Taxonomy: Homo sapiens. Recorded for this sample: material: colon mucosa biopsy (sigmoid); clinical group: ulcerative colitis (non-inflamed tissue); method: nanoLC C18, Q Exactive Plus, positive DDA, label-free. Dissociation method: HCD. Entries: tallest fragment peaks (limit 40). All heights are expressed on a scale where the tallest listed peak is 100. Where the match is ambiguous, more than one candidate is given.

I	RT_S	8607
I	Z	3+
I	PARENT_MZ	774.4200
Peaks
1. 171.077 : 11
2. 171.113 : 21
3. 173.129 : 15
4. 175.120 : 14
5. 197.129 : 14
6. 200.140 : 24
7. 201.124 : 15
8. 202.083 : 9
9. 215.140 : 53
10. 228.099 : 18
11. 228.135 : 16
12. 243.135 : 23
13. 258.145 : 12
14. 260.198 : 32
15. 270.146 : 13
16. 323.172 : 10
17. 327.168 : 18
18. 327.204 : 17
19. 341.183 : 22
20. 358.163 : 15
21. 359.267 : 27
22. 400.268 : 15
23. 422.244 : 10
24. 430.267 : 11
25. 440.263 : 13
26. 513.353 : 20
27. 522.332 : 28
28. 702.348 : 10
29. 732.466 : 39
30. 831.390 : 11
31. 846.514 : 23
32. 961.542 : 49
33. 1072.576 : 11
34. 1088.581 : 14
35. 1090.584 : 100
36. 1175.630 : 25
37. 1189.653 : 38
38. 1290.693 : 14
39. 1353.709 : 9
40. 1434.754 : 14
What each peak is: y2 +LK 260.198, y3 +V 359.267, y4 +Y 522.332, y6 +PL 732.466, y7 +N 846.514, y8 +D 961.542, y9 +E 1090.584, y10 +V 1189.653, y11 +T 1290.693, y13 +GS 1434.754, y9-H2O 1072.576, internal-IG 171.113, internal-TV-CO 173.129, internal-TV 201.124, internal-IGS 258.145
Rank 1: (carb)-M(ox)VSRIKIGSTVEDNPLYVLK - 90%
PTMs: carbamylation on the N-terminus and oxidation on M1
Formula: C102H173N27O32S
Protein match: Mast cell carboxypeptidase A (CPA3, P15088)
Taxon: Homo sapiens
Stretches of unproven order: M1-I7, G8-S9, P15-L16, L19-K20